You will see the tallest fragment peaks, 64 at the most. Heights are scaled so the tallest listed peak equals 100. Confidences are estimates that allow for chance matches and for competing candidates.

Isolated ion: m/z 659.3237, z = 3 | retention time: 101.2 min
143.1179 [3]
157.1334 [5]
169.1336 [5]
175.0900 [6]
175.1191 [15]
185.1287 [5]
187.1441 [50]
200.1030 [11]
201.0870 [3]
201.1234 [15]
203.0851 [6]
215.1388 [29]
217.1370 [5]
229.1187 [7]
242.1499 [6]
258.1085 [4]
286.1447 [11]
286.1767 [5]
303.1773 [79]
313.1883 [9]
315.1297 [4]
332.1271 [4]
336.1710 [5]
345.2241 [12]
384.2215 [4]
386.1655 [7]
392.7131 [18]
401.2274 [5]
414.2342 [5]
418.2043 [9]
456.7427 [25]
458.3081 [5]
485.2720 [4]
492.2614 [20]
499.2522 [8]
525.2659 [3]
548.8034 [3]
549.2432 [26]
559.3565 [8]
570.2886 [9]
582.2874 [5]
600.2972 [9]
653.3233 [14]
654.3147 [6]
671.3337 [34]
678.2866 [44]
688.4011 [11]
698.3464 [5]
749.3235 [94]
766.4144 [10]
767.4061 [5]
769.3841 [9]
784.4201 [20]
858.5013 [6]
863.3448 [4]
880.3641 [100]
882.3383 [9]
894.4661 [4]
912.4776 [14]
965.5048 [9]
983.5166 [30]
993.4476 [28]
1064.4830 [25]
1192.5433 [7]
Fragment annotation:
m/z 175.12: y1 +R
m/z 303.18: y2 +Q
m/z 418.20: y3 +D
m/z 549.24: y4 +M
m/z 678.29: y5 +E
m/z 749.32: y6 +A
m/z 880.36: y7 +M
m/z 993.45: y8 +L
m/z 1064.48: y9 +A
m/z 1192.54: y10 +Q
m/z 653.32: y11²⁺ +L
m/z 215.14: b2 +TL
m/z 286.18: b3 +A
m/z 414.23: b4 +Q
m/z 485.27: b5 +A
m/z 600.30: b6 +D
m/z 671.33: b7 +A
m/z 784.42: b8 +L
m/z 912.48: b9 +Q
m/z 983.52: b10 +A
m/z 863.34: y7-NH3
m/z 582.29: b6-H2O
m/z 654.31: b7-NH3
m/z 766.41: b8-H2O
m/z 894.47: b9-H2O
m/z 965.50: b10-H2O
m/z 187.14: a2
m/z 157.13: int LA-CO
m/z 175.09: int MA-CO
m/z 185.13: int LA
m/z 200.10: int AQ
m/z 201.09: int AE
m/z 203.09: int MA
m/z 242.15: int LQ
m/z 258.11: int ADA
m/z 313.19: int LAQ
m/z 315.13: int QAD
m/z 332.13: int MAE
m/z 384.22: int LAQA
m/z 386.17: int AQAD
Rank 1: TLAQADALQALMAEMDQR (prob. 99%)
Modifications: none | Formula: C81H138N24O29S2 | Calculated mass: 1974.9503 Da | Precursor error: -0.5 ppm | Protein: Adenylate kinase (adk, A1B049) | Residues: 89-106 | Species: Paracoccus denitrificans | Observed mass: 1974.949 Da

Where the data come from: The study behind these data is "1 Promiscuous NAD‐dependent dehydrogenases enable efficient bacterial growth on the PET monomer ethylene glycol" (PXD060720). Origin (species): Paracoccus denitrificans SD1. Conditions of this sample: material: cells. Digestion protease: trypsin. The instrument in this experiment was Orbitrap Exploris 480; ions were fragmented by HCD.